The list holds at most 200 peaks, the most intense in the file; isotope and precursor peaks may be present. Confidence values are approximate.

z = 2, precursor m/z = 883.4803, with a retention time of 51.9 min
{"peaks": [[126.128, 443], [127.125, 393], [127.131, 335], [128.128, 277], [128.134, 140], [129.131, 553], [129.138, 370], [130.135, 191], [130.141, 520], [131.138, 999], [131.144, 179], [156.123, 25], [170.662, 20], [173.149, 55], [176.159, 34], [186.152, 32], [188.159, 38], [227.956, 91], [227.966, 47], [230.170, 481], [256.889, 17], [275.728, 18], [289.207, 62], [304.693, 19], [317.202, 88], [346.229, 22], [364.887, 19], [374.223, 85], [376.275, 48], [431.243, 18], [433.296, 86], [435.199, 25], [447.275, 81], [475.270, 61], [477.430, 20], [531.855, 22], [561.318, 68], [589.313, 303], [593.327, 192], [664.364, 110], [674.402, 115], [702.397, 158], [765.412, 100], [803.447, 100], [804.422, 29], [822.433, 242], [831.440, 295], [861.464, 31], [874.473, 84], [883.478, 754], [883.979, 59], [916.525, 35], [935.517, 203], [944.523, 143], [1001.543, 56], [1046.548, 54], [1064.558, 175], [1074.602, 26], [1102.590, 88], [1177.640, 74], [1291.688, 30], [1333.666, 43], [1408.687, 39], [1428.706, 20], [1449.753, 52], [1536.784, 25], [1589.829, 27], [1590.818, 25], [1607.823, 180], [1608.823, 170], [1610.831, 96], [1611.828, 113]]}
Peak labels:
y1 +K[TMT6plex] 376.275
y2 +G 433.296
y3 +C[Carbamidomethyl] 593.327
y4 +A 664.364
y5 +T 765.412
y6 +G 822.433
y7 +L 935.517
y8 +E 1064.558
y9 +I 1177.640
y10 +N 1291.688
y12 +GT 1449.753
b1 +[TMT6plex]-S 317.202
b2 +G 374.223
b3 +T 475.270
b4 +N 589.313
b5 +I 702.397
b6 +E 831.440
b7 +L 944.523
b8 +G 1001.543
b9 +T 1102.590
b11 +AC[Carbamidomethyl] 1333.666
y6-H2O 804.422
y8-H2O 1046.548
a1 289.207
a2 346.229
a3 447.275
a4 561.318
a5 674.402
a6 803.447
a7 916.525
a9 1074.602
p-H2O++ 874.473
p++ 883.478
whole tag 230.170
reporter 126.128
reporter 127.125
reporter 127.131
reporter 128.128
reporter 128.134
reporter 129.131
reporter 129.138
reporter 130.135
reporter 130.141
reporter 131.138
reporter 131.144
p++ M+1 883.979
Peptide candidates:
1) [TMT6plex]-SGTNIELGTAC[Carbamidomethyl]GK[TMT6plex] (0.99)
Precursor mass error: +0.8 ppm; Backbone bonds with an ion: 12 of 12; Observed mass: 1764.946 Da; Residues whose order the peaks leave open: none

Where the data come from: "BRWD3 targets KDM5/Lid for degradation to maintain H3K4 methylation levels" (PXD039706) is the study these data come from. Source species: Drosophila melanogaster. Experimental condition: material: embryos; time: 18-24 h after egg laying; extract: anti-HA immunoprecipitation; mixed conditions: BRWD3-HA IP and Oregon-R control IP, 3 replicates each. The protease here was trypsin. Which instrument and fragmentation? Orbitrap Fusion and HCD.